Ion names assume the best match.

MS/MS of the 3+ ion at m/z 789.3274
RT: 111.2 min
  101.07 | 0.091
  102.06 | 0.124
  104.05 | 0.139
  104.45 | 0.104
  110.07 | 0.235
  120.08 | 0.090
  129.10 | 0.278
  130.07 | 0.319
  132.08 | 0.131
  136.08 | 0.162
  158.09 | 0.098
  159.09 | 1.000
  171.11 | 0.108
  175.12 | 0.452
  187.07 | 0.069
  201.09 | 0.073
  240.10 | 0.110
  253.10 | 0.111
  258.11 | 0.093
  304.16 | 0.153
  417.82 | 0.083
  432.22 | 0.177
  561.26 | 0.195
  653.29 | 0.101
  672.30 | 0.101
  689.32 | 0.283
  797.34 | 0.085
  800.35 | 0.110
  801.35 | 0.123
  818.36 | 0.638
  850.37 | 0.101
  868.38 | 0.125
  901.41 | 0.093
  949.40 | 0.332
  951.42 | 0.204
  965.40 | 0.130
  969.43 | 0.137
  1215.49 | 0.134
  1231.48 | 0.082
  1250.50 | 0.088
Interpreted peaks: 175.12 [y1] | 304.16 [y2] | 432.22 [y3] | 561.26 [y4] | 689.32 [y5] | 818.36 [y6] | 949.40 [y7] | 1250.50 [y9] | 171.11 [b2] | 653.29 [b6] | 797.34 [b8] | 868.38 [b9] | 969.43 [b10] | 1231.48 [b12] | 158.09 [y1-NH3] | 672.30 [y5-NH3] | 800.35 [y6-H2O] | 801.35 [y6-NH3] | 850.37 [b9-H2O] | 951.42 [b10-H2O] | 187.07 [int(GE)] | 240.10 [int(EQ-H2O)] | 258.11 [int(EQ)] | 101.07 [immonium Q] | 102.06 [immonium E] | 104.05 [immonium M] | 110.07 [immonium H] | 159.09 [immonium W]
Assignment: LGETHDGSATM[Oxidation]DWMEQEQER (high, 90%) or LGETHDGSATMDWM[Oxidation]EQEQER (very low, 5%)
The fragments leave the site open.
Molecular formula: C95H144N28O39S2
Calculated monoisotopic mass: 2364.9587 Da
Backbone bonds with an ion: 14 of 19
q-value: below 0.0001
Protein's organism: Bordetella bronchiseptica

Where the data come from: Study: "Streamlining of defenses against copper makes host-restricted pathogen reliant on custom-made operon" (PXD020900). The sample analysed here came from Bordetella bronchiseptica. The study examines how Bordetella species cope with copper excess. Bacteria grown in Stainer-Scholte medium with or without 2 mM CuSO4 were analysed by shotgun proteomics of soluble and insoluble fractions to find copper-induced proteins. French press lysis; ultracentrifugation into soluble and insoluble fractions; short SDS-PAGE stacking, one gel slice per sample, in-gel trypsin digestion; nanoLC C18 500 mm, 170 min gradient; Q Exactive HCD top-15 DDA. Proteins were subjected to digestion with trypsin. The measurements were made on Q Exactive.